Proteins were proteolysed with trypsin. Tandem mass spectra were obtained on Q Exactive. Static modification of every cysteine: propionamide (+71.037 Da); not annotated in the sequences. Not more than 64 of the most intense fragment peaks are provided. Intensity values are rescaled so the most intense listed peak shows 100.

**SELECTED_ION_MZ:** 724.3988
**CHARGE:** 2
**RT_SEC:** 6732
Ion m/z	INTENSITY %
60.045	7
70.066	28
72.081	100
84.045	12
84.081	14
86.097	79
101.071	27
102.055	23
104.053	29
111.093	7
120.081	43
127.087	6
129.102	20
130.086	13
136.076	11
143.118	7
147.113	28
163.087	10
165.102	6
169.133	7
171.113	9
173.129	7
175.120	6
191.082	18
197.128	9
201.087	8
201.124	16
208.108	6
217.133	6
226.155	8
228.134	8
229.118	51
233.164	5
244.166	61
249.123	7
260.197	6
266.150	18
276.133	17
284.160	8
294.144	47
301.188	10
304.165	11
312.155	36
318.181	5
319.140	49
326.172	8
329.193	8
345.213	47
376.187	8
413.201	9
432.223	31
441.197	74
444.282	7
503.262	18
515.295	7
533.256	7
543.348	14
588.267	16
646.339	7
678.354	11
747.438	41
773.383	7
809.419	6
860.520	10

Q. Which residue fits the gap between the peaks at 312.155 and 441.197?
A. Gap 129.042: glutamate (E), residue mass 129.043.

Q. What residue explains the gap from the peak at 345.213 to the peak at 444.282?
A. The gap equals 99.069 and corresponds to valine (V), which has a residue mass of 99.068.

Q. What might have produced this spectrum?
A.
1. (-17.03)-QTVEFLGFVVTPK (0.90)

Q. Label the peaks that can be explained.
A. 147.113 y1 | 244.166 y2 | 345.213 y3 | 444.282 y4 | 543.348 y5 | 747.438 y7 | 860.520 y8 | 312.155 b3 | 441.197 b4 | 588.267 b5 | 129.102 y1-18 | 130.086 y1-17 | 226.155 y2-18 | 294.144 b3-18 | 84.045 a1 | 284.160 a3 | 413.201 a4 | 143.118 internal LG-28 | 171.113 internal LG | 173.129 internal TV-28 | 201.124 internal TV | 229.118 internal VE | 304.165 internal GFV | 318.181 internal FLG | 376.187 internal VEF | 70.066 immonium P | 72.081 immonium V | 84.081 immonium K-17 | 86.097 immonium L/I | 101.071 immonium Q | 102.055 immonium E | 120.081 immonium F

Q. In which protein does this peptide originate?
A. Retrotransposon-like protein 1 (RTL1, A6NKG5), residues 773 to 785.